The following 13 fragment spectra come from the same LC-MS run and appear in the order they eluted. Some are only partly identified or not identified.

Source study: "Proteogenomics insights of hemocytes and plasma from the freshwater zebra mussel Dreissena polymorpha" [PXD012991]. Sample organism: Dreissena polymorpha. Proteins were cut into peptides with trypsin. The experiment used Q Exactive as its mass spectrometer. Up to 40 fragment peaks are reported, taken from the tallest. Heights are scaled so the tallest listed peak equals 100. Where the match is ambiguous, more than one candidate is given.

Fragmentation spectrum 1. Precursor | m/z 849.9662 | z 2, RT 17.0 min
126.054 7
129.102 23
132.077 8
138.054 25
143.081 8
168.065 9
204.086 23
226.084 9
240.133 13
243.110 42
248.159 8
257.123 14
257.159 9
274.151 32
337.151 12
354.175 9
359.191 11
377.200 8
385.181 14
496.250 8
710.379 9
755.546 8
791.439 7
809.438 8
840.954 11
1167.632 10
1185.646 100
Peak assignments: y1-H2O = 129.102, b2 = 143.081, int. NQ = 243.110, y2 = 248.159, b3 = 257.123, int. QK = 257.159, y3-H2O = 359.191, y3 = 377.200, b4 = 385.181, b5-NH3 = 496.250, y11-H2O = 1167.632, y11 = 1185.646
Candidates, best first:
1. AANQKPEALGNKVETK picked at isotope +1 [good]
Share of listed intensity explained: 57%

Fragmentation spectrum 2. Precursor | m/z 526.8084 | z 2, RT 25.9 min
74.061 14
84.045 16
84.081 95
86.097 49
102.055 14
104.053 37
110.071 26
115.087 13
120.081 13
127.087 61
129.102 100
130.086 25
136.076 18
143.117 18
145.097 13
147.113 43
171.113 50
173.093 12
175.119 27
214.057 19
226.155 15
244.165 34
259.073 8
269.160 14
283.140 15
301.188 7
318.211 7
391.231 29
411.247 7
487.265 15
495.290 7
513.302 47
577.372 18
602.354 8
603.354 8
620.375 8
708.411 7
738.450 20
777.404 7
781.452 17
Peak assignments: Imm-T = 74.061, Imm-K-NH3 = 84.081, y1-H2O = 129.102, y1-NH3 = 130.086, a2 = 143.117, y1 = 147.113, b2 = 171.113, y2-H2O = 226.155, y2 = 244.165, y7^2 = 391.231, y5-H2O = 495.290, y5 = 513.302, b7 = 708.411, y7 = 781.452
Candidates, best first:
1. VATPK(+43.01)PATPK [good]
Share of listed intensity explained: 52%

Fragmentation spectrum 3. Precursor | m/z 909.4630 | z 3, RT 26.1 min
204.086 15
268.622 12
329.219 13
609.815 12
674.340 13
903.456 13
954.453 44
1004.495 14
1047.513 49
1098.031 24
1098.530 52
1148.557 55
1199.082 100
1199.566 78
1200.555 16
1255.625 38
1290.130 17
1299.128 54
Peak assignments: b3 = 329.219, parent-NH3^3 = 903.456, y19^2 = 954.453, y21^2 = 1047.513, y22^2 = 1098.031, y22^2+i = 1098.530, y23^2 = 1148.557, y24^2 = 1199.082, y25^2 = 1255.625, y26-H2O^2 = 1290.130, y26^2 = 1299.128
Candidates, best first:
1. KSITTTSVSQSTSAETPTTSGTSPGRR picked at isotope +1 [good]
Share of listed intensity explained: 74%

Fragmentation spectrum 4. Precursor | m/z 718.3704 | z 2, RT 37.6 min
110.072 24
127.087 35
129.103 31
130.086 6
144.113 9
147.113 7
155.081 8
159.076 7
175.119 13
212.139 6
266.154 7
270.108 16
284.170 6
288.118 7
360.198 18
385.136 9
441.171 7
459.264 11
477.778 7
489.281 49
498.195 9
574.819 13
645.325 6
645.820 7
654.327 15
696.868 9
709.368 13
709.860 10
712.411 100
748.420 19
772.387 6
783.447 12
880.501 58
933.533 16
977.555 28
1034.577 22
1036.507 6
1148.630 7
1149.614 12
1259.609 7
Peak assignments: int. GP-CO = 127.087, a1 = 144.113, int. GP = 155.081, y1 = 175.119, b2-NH3 = 270.108, y4 = 360.198, b3-NH3 = 385.136, b4-H2O = 441.171, y5 = 459.264, y11^2 = 489.281, parent-H2O^2 = 709.368, parent-NH3^2 = 709.860, y8 = 712.411, y9 = 783.447, y10 = 880.501, y11 = 977.555, y12 = 1034.577, y13 = 1149.614
Candidates, best first:
1. (+43.01)-KDDGPPAPGVVGAGR [tentative]
2. K(+43.01)DDGPPAPGVVGAGR [speculative]
Too few site-determining ions to place the modification firmly.

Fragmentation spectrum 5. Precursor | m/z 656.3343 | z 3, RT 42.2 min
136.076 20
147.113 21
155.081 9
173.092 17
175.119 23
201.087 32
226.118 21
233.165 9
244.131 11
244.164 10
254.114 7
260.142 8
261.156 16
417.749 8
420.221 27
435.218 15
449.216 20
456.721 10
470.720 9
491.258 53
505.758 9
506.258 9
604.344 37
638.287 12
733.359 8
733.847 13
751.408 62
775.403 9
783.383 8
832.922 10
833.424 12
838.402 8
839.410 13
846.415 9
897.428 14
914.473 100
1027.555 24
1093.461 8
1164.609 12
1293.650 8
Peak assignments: Imm-Y = 136.076, y1 = 175.119, int. DK = 244.131, y4 = 420.221, b7^2 = 470.720, y5 = 491.258, y6 = 604.344, y7 = 751.408, y13^2 = 775.403, y14^2 = 832.922, y14^2+i = 833.424, y8 = 914.473, y9 = 1027.555, y10 = 1164.609, y11 = 1293.650
Candidates, best first:
1. MK(+43.01)DKQEHIYFIAGTSR [fair]
2. (+43.01)-MKDKQEHIYFIAGTSR [speculative]
Too few site-determining ions to place the modification firmly.

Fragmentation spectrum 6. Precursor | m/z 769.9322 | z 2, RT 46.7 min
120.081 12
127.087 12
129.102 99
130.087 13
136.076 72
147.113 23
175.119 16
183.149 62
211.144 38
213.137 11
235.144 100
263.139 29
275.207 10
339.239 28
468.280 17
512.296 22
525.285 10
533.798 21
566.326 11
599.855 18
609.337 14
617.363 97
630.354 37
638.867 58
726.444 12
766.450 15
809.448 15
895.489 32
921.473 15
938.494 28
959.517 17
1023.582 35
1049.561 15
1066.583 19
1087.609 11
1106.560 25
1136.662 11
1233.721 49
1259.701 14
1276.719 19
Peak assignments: nothing assigned
Candidates, best first: none found

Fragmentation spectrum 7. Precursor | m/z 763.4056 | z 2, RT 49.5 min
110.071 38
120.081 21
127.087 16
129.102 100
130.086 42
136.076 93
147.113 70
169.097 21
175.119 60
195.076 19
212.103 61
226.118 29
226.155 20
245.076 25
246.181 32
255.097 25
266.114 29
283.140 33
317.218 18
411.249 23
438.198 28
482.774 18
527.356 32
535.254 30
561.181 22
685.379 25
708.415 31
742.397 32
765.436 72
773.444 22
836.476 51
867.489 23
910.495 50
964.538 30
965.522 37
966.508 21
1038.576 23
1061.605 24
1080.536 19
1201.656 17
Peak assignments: Imm-H = 110.071, y1-H2O = 129.102, y1-NH3 = 130.086, Imm-Y = 136.076, y1 = 147.113, b2-NH3 = 195.076, b2 = 212.103, y2 = 246.181, b3-NH3 = 266.114, b3 = 283.140, y3 = 317.218, y7 = 773.444, y8 = 910.495, b8 = 965.522
Candidates, best first:
1. NPAYK(+42.01)HLVEDAVK [fair]
2. (+42.01)-NPAYKHLVEDAVK [speculative]
Too few site-determining ions to place the modification firmly.

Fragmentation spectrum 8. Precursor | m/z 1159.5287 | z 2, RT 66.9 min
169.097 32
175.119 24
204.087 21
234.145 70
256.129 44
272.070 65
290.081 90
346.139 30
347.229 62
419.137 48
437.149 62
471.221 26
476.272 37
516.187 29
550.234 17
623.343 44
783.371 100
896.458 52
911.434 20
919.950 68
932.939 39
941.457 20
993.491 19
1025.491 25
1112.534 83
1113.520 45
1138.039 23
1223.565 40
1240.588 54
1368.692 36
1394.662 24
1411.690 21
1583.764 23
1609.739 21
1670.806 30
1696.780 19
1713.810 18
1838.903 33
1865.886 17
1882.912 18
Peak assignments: int. PA = 169.097, y2 = 234.145, int. PAS = 256.129, b2-H2O = 272.070, b2 = 290.081, y3 = 347.229, b3-H2O = 419.137, b3 = 437.149, int. PASSQ = 471.221, y4 = 476.272, b4-H2O = 516.187, int. EIC(+57.02)F = 550.234, y5 = 623.343, y6 = 783.371, y7 = 896.458, y16-NH3^2 = 932.939, y16^2 = 941.457, y8 = 1025.491, y9 = 1112.534, y10-NH3 = 1223.565, y10 = 1240.588, y11-NH3 = 1394.662, y11 = 1411.690, y14-NH3 = 1696.780, y14 = 1713.810
Candidates, best first:
1. EC(+57.02)FPASSQK(+43.01)QSEIC(+57.02)FELSK [good]
Share of listed intensity explained: 72%

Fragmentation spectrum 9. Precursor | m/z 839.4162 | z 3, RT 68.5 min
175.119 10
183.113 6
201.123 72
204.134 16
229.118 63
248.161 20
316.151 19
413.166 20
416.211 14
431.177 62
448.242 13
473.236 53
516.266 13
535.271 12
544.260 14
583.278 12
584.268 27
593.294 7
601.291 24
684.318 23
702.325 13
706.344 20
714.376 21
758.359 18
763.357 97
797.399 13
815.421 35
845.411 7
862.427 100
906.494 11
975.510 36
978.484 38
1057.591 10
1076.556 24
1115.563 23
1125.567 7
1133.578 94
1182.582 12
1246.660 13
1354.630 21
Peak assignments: y2 = 204.134, y4 = 416.211, y5 = 473.236, y6-H2O = 583.278, y6-NH3 = 584.268, b5 = 593.294, y6 = 601.291, y7 = 714.376, y8 = 815.421, b8 = 906.494, y9 = 978.484, y10 = 1125.567, y11 = 1182.582, y13 = 1354.630
Candidates, best first:
1. SKYDVLTVNAAGN(+0.98)GFYTIQGPDGK [good]
Share of listed intensity explained: 27%

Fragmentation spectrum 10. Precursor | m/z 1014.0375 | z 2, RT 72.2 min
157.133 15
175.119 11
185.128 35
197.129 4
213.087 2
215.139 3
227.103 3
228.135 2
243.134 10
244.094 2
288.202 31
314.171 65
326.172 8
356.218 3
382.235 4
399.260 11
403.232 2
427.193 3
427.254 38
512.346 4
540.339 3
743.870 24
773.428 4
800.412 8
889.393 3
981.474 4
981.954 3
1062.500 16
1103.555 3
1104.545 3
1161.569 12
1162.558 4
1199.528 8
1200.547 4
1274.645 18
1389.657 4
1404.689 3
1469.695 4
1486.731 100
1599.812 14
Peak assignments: a2 = 157.133, y1 = 175.119, b2 = 185.128, int. PD = 213.087, int. LE-CO = 215.139, int. LE = 243.134, int. EN = 244.094, y2 = 288.202, b3 = 314.171, int. LPD = 326.172, int. LEI = 356.218, a4 = 399.260, y3 = 403.232, b4 = 427.254, a5 = 512.346, b5 = 540.339, y12^2 = 743.870, y6 = 773.428, y13^2 = 800.412, y8 = 1062.500, y9 = 1161.569, y10 = 1274.645, y12-NH3 = 1469.695, y12 = 1486.731, y13 = 1599.812
Candidates, best first:
1. ALEILPDLVC(+57.02)ENQKDLR picked at isotope +1 [firm]
Share of listed intensity explained: 89%

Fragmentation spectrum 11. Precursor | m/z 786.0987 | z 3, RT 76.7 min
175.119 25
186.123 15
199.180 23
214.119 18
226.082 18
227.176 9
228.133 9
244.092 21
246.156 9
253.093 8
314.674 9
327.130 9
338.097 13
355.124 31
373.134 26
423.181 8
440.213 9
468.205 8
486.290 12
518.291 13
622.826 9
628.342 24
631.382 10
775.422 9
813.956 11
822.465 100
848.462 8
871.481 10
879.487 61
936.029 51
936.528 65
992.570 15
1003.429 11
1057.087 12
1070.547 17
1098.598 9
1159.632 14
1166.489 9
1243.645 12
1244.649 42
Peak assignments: y1 = 175.119, int. IL-CO = 199.180, b2-H2O = 226.082, int. IL = 227.176, int. LN = 228.133, b2 = 244.092, b3-H2O = 355.124, b3 = 373.134, b4-H2O = 468.205, y14-NH3^2 = 813.956, y14^2 = 822.465, y15^2 = 879.487, y16^2 = 936.029, y16^2+i = 936.528, y17^2 = 992.570, y18^2 = 1057.087
Candidates, best first:
1. ENEILNPSSVQNIIYITRPR [good]
Share of listed intensity explained: 61%

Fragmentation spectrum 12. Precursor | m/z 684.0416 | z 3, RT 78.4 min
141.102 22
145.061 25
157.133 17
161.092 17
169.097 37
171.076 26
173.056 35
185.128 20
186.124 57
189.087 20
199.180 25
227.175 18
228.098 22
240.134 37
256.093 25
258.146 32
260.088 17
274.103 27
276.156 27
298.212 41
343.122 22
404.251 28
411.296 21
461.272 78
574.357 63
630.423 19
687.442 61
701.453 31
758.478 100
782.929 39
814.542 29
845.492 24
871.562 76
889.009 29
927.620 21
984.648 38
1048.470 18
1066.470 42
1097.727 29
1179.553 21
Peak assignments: a2 = 145.061, int. LA-CO = 157.133, int. TS-CO = 161.092, int. TS-H2O = 171.076, b2 = 173.056, int. LA = 185.128, int. TS = 189.087, int. LL-CO = 199.180, int. LL = 227.175, b3-H2O = 256.093, y2-H2O = 258.146, int. SGD = 260.088, b3 = 274.103, y2 = 276.156, int. LLA = 298.212, b4-H2O = 343.122, int. LLLA = 411.296, y3 = 461.272, y4 = 574.357, y5 = 687.442, y6 = 758.478, y14^2 = 845.492, y7 = 871.562, y15^2 = 889.009, y8 = 984.648, b10 = 1066.470, y9 = 1097.727, b11 = 1179.553
Candidates, best first:
1. GDTSGDYEKLLLALIK(+57.02)EK [fair]

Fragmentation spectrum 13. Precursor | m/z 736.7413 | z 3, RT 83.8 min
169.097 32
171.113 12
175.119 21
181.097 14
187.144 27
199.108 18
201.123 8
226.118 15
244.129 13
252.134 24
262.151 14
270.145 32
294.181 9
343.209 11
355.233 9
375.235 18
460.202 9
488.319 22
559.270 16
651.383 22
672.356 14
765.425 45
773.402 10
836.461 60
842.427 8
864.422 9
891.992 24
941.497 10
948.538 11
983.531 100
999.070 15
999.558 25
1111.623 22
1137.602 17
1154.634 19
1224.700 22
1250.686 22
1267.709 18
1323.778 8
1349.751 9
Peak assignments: b2 = 169.097, int. PT-CO = 171.113, y1 = 175.119, int. PT-H2O = 181.097, int. PT = 199.108, int. IS = 201.123, int. DK = 244.129, b3-H2O = 252.134, y2 = 262.151, b3 = 270.145, y3 = 375.235, int. SEDK = 460.202, y4 = 488.319, y5 = 651.383, y6 = 765.425, y7 = 836.461, b8 = 842.427, b9 = 941.497, y8 = 983.531, y9-NH3 = 1137.602, y9 = 1154.634, y10-NH3 = 1250.686, y10 = 1267.709, y11-NH3 = 1349.751
Candidates, best first:
1. APTISEDKVLK(+43.01)FANYLLSR [good]
Share of listed intensity explained: 70%